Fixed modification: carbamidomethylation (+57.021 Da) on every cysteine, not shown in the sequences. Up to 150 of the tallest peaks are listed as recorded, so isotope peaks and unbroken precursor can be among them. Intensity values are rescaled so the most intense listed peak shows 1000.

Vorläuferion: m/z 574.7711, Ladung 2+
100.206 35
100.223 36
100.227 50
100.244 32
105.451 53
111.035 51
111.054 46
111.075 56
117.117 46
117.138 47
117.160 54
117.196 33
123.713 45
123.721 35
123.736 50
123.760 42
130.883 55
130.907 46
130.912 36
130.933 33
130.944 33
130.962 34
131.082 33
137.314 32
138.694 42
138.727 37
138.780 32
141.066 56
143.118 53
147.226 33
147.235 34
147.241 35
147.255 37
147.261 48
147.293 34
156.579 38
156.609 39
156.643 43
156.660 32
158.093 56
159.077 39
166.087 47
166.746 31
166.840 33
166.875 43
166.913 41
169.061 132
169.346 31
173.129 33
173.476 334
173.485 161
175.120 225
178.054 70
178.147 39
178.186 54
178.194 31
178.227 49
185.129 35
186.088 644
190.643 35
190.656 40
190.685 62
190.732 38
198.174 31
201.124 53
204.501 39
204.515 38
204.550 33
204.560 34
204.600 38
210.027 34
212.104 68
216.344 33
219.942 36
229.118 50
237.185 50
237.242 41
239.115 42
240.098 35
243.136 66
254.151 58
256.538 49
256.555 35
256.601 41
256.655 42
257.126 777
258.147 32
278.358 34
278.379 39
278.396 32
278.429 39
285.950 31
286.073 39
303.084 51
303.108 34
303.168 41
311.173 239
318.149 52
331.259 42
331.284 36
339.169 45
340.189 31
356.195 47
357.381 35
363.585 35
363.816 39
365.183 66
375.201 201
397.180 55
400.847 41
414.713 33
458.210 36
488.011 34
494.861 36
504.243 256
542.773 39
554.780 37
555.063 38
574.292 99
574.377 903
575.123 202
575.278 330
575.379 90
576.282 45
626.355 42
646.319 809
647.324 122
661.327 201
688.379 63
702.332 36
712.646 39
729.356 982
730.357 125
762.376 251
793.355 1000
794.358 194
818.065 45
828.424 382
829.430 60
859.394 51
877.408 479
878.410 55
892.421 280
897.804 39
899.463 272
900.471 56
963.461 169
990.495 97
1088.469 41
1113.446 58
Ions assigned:
793.36 → y_7
729.36 → y_7-CH4SO
646.32 → y_6
257.13 → b_3
186.09 → b_2
828.42 → y_8-CH4SO
892.42 → y_8
899.46 → y_9-CH4SO
504.24 → y_4
175.12 → y_1
375.20 → y_3
794.36 → y_7 M+1
963.46 → y_9
169.06 → b_2-NH3
730.36 → y_7-CH4SO M+1
647.32 → y_6 M+1
365.18 → y_7-CH4SO 2+
829.43 → y_8-CH4SO M+1
900.47 → y_9-CH4SO M+1
158.09 → a_2
397.18 → y_7 2+
318.15 → internal-AVM[Oxidation]
356.20 → b_4
339.17 → b_4-NH3
239.12 → b_3-H2O
542.77 → prec-CH4SO 2+
240.10 → b_3-NH3
Putative IDs:
1) ANAVM[Oxidation]AAEAER: confident
Elemental formula: C45H77N15O18S
Monoisotopic mass: 1147.5292 Da
Precursor error: -1.3 ppm
Backbone bonds with an ion: 7 of 10
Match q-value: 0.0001
Protein's organism: Nitratidesulfovibrio vulgaris
Order not shown by the fragments: A1-N2, A9-E10

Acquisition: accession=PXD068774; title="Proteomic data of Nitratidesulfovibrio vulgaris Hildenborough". The sample was taken from Nitratidesulfovibrio vulgaris str. Hildenborough. Cell pellets freeze-thaw lysed, deoxycholate, DTT/IAA, in-solution trypsin digestion, BSA spike, C18 ziptip desalting; nanoLC C18 120-min gradient, Orbitrap Fusion positive mode, CID MS2 in ion trap, label-free. Sample details: strain: Hildenborough DSM 644; material: whole cell pellet; treatment: no sulfamethoxazole; dose: 0 µM; medium: hydrogen, acetate, sulfate; time: day 31, late stationary phase; extract: tryptic digest of crude extract. Enzyme used for proteolysis: trypsin. Fragment spectra were generated by HCD and measured on Orbitrap Fusion.